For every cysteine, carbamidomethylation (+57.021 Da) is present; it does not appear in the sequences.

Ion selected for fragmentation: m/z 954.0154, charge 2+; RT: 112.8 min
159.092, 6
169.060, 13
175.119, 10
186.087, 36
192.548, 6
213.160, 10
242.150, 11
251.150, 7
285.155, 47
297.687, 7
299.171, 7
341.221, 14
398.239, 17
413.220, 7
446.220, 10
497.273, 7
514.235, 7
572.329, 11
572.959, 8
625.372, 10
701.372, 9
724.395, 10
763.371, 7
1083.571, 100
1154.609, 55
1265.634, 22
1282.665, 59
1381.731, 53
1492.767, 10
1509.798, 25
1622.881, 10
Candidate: GQVLQVQAPWVEHFIR (very high)
Mods: none | Elemental formula: C89H135N25O22 | Share of listed intensity explained: 87% | Cleavages seen: 10 of 15 | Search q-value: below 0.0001 | Protein match: D-aspartate oxidase (DDO, Q99489) | Location: 201-216 | Protein's organism: Homo sapiens | Order taken from the database: G1-Q2, P9-V11, H13-I15
Labelled peaks:
159.092, 6 <W immonium>
169.060, 13 <b2-17>
175.119, 10 <y1>
186.087, 36 <b2>
192.548, 6 <unknown>
213.160, 10 <internal VL>
242.150, 11 <internal LQ>
251.150, 7 <unknown>
285.155, 47 <b3>
297.687, 7 <unknown>
299.171, 7 <internal VQA>
341.221, 14 <internal QVL>
398.239, 17 <b4>
413.220, 7 <unknown>
446.220, 10 <unknown>
497.273, 7 <unknown>
514.235, 7 <unknown>
572.329, 11 <y4>
572.959, 8 <unknown>
625.372, 10 <b6>
701.372, 9 <y5>
724.395, 10 <unknown>
763.371, 7 <unknown>
1083.571, 100 <y8>
1154.609, 55 <y9>
1265.634, 22 <y10-17>
1282.665, 59 <y10>
1381.731, 53 <y11>
1492.767, 10 <y12-17>
1509.798, 25 <y12>
1622.881, 10 <y13>

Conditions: Biological source: Homo sapiens. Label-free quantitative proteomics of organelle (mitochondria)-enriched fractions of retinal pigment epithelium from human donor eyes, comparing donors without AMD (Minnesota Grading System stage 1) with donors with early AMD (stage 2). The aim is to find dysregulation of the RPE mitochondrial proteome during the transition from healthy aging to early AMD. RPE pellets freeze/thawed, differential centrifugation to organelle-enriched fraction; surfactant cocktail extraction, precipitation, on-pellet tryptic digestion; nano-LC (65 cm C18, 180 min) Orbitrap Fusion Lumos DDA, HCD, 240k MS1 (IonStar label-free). Recorded for this sample: material: retinal pigment epithelium, organelle-enriched fraction; clinical group: early AMD (Minnesota Grading System stage 2). Cleavage enzyme: trypsin. MS used: Orbitrap Fusion Lumos.